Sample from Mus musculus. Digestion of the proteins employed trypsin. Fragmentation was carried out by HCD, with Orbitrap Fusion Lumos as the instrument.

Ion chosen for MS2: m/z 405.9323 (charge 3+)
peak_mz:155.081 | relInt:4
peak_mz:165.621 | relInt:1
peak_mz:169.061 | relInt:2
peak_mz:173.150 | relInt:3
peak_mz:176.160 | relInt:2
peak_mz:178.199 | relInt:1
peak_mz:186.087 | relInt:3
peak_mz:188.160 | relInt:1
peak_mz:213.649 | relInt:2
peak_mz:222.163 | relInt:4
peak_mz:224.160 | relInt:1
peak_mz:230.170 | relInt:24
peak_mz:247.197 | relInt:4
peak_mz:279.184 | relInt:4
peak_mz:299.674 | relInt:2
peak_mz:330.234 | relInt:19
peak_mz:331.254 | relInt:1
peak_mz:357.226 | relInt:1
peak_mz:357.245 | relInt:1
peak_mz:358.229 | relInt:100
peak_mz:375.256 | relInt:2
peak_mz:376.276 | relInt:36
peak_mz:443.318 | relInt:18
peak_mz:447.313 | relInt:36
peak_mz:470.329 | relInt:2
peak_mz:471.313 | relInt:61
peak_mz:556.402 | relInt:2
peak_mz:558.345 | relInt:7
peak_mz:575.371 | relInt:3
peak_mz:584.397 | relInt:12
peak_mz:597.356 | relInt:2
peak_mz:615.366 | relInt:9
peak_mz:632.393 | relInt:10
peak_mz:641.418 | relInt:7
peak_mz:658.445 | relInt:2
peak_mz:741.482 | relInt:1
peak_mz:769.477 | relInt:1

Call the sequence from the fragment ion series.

The 3+ precursor ion, m/z 405.9323, has neutral mass 1214.775 Da.

y series, read from the C-terminus, starting from water plus a proton (19.018):
y1 376.276: +357.258 = K(+229.16)
y2 447.313: +71.037 = A
y3 575.371: +128.058 = Q
y4 632.393: +57.022 = G
From the final y ion to the full peptide (MH+): 583.39 = a gap that this step does not resolve

We read the b series from the N-terminus, starting from a proton (1.007):
b1 358.229: +357.222 = Q with the terminal +229.16
b2 471.313: +113.084 = L/I
b3 584.397: +113.084 = L/I
b4 641.418: +57.021 = G
b5 769.477: +128.059 = Q
Difference between MH+ less water and the last b ion: 428.29 = maybe A + K(+229.16); order not shown

We match the spectrum to [+229.1629]-QILGQAK[+229.1629], calculated mass 1214.775 Da. These steps cannot tell L from I.

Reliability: 99%
Matched peaks:
| m/z | ion |
|---|---|
| 376.276 | y1 |
| 447.313 | y2 |
| 224.160 | y2++ |
| 575.371 | y3 |
| 632.393 | y4 |
| 358.229 | b1 |
| 471.313 | b2 |
| 584.397 | b3 |
| 641.418 | b4 |
| 769.477 | b5 |
| 558.345 | y3-NH3 |
| 615.366 | y4-NH3 |
| 330.234 | a1 |
| 443.318 | a2 |
| 556.402 | a3 |
| 741.482 | a5 |
| 186.087 | internal GQ |
| 230.170 | tag ion |